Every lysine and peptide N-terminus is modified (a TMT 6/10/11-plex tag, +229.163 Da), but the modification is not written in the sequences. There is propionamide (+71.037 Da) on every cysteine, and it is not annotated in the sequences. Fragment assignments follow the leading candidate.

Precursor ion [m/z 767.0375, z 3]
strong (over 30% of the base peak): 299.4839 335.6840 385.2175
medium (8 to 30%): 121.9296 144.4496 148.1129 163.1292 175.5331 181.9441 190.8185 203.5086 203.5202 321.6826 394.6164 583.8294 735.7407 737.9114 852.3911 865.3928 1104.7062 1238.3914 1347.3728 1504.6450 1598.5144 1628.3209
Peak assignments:
| m/z | ion |
|---|---|
| 335.68 | b4++ |
| 385.22 | b5++ |
Peptide call: AMTHVINQGMAM(+15.99)YWGTSR (long shot, 30%); or AMTHVINQGM(+15.99)AMYWGTSR (long shot, 30%)
The doubt is over which residue is modified.

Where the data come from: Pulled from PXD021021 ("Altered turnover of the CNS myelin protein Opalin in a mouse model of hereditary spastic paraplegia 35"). The sample was obtained from Mus musculus. Conditions of this sample: material: brain myelin; mixed conditions: wild type and FA2H knockout at 6, 13 and 17 months. Peptides were produced with trypsin as the protease. Instrument = LTQ Orbitrap Velos. Peaks come from MaxQuant's processed lists, in which most multiply charged fragments are given as 1+.